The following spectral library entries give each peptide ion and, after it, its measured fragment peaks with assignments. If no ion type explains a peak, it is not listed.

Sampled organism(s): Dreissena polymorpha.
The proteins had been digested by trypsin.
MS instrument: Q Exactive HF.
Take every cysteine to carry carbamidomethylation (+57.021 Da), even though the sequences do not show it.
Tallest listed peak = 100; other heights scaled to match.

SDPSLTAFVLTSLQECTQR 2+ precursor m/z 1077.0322
167.082 <16.3> internal PS-H2O
175.119 <11.4> y1
185.092 <19.0> internal PS
280.166 <22.4> internal PSL-H2O
298.176 <13.6> internal PSL
320.161 <6.8> internal TAF
369.140 <13.9> b4-H2O
399.225 <13.7> internal PSLT
404.225 <8.1> y3
482.225 <12.1> b5-H2O
500.232 <9.5> b5
564.254 <17.8> y4
583.275 <10.3> b6-H2O
601.278 <11.6> b6
617.331 <10.4> internal PSLTAF
654.310 <17.4> b7-H2O
672.321 <16.5> b7
693.299 <13.2> y5
801.375 <9.8> b8-H2O
819.389 <18.5> b8
821.358 <26.2> y6
900.441 <8.8> b9-H2O
918.460 <13.5> b9
934.440 <22.8> y7
1021.475 <50.7> y8
1122.521 <72.9> y9
1235.605 <100.0> y10
1334.673 <63.1> y11
1481.744 <69.6> y12
1552.783 <42.1> y13
1653.829 <40.8> y14
Probability correct: 99%

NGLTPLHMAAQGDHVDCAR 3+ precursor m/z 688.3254
144.076 <34.3> a2
172.071 <72.8> b2
175.119 <83.3> y1
251.148 <15.8> internal LH
268.128 <15.0> b3-NH3
269.104 <40.9> internal HM
285.158 <89.6> b3
379.172 <12.6> y6^2+
406.183 <59.8> y3
521.209 <59.3> y4
600.258 <12.3> y11^2+
620.276 <54.0> y5
665.779 <36.5> y12^2+
734.313 <74.2> y13^2+
757.336 <54.3> y6
839.375 <52.5> y15^2+
929.377 <34.6> y8
1128.474 <58.1> y10
1199.509 <100.0> y11
1330.545 <44.4> y12
Probability correct: 99%